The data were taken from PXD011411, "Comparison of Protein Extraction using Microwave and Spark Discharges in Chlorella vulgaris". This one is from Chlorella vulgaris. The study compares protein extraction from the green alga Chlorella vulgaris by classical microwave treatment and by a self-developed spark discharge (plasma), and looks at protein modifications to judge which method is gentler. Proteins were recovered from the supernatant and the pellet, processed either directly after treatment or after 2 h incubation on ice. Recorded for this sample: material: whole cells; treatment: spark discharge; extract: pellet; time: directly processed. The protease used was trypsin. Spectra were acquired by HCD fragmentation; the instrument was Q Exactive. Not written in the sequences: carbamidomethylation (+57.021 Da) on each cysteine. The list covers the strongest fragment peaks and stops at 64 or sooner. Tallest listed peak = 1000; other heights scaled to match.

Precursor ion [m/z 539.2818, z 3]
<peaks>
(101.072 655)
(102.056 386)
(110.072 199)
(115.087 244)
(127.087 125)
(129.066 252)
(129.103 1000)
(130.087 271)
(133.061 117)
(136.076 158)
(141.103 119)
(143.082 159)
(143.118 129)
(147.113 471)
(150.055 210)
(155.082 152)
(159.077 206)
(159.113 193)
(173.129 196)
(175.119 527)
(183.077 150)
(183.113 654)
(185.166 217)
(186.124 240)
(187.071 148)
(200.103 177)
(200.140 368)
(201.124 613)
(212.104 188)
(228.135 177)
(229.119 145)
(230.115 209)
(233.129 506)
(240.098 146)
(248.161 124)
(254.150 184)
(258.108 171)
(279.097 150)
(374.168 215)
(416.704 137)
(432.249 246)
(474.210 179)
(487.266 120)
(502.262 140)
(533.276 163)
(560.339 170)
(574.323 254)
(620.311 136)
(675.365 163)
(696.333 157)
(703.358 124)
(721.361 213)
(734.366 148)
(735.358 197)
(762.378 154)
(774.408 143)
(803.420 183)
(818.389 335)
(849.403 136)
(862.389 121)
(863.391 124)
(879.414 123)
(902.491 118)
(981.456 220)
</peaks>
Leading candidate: QVEQSAAVQDKPSTK (confidence 99%)
Modified residues: none
Calculated mass: 1614.8213 Da
Precursor error: +1.4 ppm
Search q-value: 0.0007
Protein: Uncharacterized protein (D9Q98_007998, A0A9D4YTV4)
Residues: 147-161
Taxon: Chlorella vulgaris
Neutral mass: 1614.824 Da
Residues the ladder does not order: Q1-V2, E3-A6, P12-S13
Assigned peaks: 101.072 = a1, 102.056 = immonium E, 129.103 = y1-H2O, 130.087 = y1-NH3, 147.113 = y1, 200.140 = a2, 212.104 = SAA-H2O internal, 228.135 = b2, 230.115 = SAA internal, 248.161 = y2, 432.249 = y4, 487.266 = y9^2+, 533.276 = p-H2O^3+, 560.339 = y5, 675.365 = y6, 696.333 = b7-H2O, 735.358 = b14^2+, 803.420 = y7, 902.491 = y8